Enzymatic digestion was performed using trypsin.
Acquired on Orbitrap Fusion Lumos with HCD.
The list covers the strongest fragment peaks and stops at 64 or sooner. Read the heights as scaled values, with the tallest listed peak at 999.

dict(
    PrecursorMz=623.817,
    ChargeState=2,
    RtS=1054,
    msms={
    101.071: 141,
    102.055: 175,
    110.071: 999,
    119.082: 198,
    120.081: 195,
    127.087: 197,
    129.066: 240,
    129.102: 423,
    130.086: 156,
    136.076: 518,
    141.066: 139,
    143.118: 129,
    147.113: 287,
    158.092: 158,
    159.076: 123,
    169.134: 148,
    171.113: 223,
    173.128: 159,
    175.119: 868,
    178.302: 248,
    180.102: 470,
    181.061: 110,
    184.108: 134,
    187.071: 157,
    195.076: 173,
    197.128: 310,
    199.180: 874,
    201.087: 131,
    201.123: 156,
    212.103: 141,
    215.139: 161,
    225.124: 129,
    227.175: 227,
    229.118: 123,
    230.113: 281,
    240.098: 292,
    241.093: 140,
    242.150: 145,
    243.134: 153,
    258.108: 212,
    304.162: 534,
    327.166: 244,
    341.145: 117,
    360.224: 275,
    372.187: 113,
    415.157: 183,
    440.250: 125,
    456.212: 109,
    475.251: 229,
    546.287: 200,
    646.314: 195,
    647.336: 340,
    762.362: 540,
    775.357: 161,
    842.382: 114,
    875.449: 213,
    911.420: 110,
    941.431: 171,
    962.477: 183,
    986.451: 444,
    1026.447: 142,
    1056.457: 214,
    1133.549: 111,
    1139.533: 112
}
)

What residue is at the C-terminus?
K (lysine).

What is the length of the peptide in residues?
Length: 12 residues.

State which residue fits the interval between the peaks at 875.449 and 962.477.
Spacing 87.028 -> serine (S), residue mass 87.032.

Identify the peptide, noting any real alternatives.
LGNSLDTADNVK
Estimated confidence: 99%
Not ruled out: -

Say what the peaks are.
y(1)-H2O (129.102), y(1)-NH3 (130.086), a(2) (143.118), y(1) (147.113), b(2) (171.113), y(3) (360.224), b(4) (372.187), y(4) (475.251), y(5) (546.287), y(6) (647.336), y(7) (762.362), y(8) (875.449), y(9) (962.477), y(11) (1133.549)

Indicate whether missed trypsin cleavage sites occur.
The peptide contains none.

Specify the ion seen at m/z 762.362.
The peak at m/z 762.362 is assigned to y(7), which represents the last 7 residues (DTADNVK), charge 1+.